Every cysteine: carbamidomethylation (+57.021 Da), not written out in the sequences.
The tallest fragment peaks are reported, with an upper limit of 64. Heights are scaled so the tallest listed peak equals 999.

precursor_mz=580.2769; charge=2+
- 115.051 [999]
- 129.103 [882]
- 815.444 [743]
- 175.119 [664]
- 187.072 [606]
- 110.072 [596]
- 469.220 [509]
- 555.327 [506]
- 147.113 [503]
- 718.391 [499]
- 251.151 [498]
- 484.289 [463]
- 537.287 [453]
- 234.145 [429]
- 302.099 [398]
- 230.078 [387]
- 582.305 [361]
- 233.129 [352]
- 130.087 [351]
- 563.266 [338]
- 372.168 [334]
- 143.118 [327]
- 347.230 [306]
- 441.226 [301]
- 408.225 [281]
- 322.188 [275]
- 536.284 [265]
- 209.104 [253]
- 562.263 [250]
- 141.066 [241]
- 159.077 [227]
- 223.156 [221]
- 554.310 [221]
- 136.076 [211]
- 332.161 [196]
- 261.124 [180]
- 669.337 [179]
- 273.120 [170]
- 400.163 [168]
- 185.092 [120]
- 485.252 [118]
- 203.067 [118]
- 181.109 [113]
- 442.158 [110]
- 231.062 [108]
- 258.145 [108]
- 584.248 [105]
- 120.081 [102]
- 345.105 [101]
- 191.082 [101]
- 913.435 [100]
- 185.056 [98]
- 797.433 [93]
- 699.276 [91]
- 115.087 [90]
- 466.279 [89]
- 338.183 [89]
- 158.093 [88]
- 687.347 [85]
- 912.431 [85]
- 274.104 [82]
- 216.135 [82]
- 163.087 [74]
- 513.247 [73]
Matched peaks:
  147.11 y1
  234.15 y2
  347.23 y3
  484.29 y4
  555.33 y5
  718.39 y6
  815.44 y7
  408.23 y7++
  115.05 b1
  230.08 b2
  345.11 b3
  442.16 b4
  129.10 y1-H2O
  130.09 y1-NH3
  216.14 y2-H2O
  466.28 y4-H2O
  797.43 y7-H2O
  322.19 internal AHL
  332.16 internal PYA
  338.18 internal HLS
  372.17 internal YAH
  469.22 internal PYAH
  485.25 internal YAHL
  582.31 internal PYAHL
  669.34 internal PYAHLS
  110.07 imm. H
  136.08 imm. Y
Possible peptides:
  [+43.0058]-ADDPYAHLSK - 0.99
Modifications: carbamylation on the N-terminus | Elemental formula: C50H74N14O18 | Precursor mass error: +7.5 ppm | Bonds covered: 9 of 9 | Species: Homo sapiens | Precursor neutral mass: 1158.539 Da

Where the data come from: Organism: Homo sapiens. Recorded for this sample: clinical group: histologically normal; time: adult; material: CD4+ T cells; extract: basic reversed-phase peptide fractionation; method: basic reversed-phase fractionation, LTQ Orbitrap Velos; fraction: 12. Proteolytic enzyme: trypsin. How were the ions fragmented? By HCD.